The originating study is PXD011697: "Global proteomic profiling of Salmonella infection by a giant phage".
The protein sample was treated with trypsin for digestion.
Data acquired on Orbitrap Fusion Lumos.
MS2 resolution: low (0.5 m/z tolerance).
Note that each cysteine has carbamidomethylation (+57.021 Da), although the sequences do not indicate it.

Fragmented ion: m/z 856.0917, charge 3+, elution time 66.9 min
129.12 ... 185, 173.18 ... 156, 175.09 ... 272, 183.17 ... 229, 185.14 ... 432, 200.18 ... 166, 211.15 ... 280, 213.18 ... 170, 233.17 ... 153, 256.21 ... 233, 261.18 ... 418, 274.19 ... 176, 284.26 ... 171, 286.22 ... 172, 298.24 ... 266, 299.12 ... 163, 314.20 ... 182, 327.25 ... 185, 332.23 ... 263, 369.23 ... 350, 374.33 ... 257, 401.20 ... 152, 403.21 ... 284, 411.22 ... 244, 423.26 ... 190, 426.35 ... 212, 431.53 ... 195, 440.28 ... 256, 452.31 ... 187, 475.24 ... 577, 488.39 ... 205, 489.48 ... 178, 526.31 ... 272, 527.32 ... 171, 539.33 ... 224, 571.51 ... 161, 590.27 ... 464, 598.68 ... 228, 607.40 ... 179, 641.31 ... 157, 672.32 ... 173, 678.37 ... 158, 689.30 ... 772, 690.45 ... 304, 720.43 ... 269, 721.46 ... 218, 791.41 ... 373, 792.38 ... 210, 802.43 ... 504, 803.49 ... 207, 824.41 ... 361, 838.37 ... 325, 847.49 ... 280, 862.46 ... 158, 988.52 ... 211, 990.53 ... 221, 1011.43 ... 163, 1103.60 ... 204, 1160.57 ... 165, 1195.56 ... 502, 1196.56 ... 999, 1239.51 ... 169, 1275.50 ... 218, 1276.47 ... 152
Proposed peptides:
- LPPDTPVAAQTSIGDN[Deamidated]GEIVDSNVR, probability 40%
What each peak is: 175.09 = y1 | 183.17 = a2 | 211.15 = b2 | 256.21 = y2-H2O | 274.19 = y2 | 423.26 = b4 | 475.24 = y4 | 590.27 = y5 | 672.32 = y6-NH3 | 689.30 = y6 | 690.45 = y6 iso1 | 720.43 = b7 | 791.41 = b8 | 792.38 = b8 iso1 | 802.43 = y7 | 803.49 = y7 iso1 | 862.46 = b9 | 988.52 = y9 | 990.53 = b10 | 1103.60 = y10 | 1160.57 = b12-H2O | 1196.56 = b24++ | 1275.50 = y12 | 1276.47 = y12 iso1